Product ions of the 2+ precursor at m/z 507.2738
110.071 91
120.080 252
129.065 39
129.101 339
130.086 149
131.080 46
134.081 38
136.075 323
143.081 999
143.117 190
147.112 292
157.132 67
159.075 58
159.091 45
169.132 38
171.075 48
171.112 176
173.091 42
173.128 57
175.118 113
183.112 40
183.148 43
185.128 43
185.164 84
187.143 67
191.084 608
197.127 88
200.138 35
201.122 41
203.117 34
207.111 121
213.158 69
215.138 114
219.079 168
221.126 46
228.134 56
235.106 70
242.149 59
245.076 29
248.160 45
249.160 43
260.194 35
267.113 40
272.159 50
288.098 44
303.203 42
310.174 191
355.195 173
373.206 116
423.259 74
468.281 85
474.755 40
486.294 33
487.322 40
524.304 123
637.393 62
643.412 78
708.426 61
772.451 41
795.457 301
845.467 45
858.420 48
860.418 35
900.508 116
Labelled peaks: 147.112 (y1 +K); 310.174 (y2 +Y); 423.259 (y3 +L); 524.304 (y4 +T); 637.393 (y5 +I); 708.426 (y6 +A); 795.457 (y7 +S); 219.079 (b2 +SM); 129.101 (y1-H2O); 130.086 (y1-NH3); 288.098 (b3-H2O); 191.084 (a2); 272.159 (internal SAI); 373.206 (internal SAIT); 136.075 (Imm-Y)
Proposed peptide: SMSAITLYK - fairly confident, 90%
Mods: none; Molecular formula: C45H76N10O14S; Monoisotopic mass: 1012.5263 Da; Share of listed intensity explained: 40%

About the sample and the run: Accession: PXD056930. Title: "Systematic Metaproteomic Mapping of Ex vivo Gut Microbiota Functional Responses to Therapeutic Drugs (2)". Sample details: organism: human gut metagenome; material: feces (ex vivo cultured gut microbiota). Protease used: trypsin. Fragmentation by HCD; spectra measured on Orbitrap Exploris 480.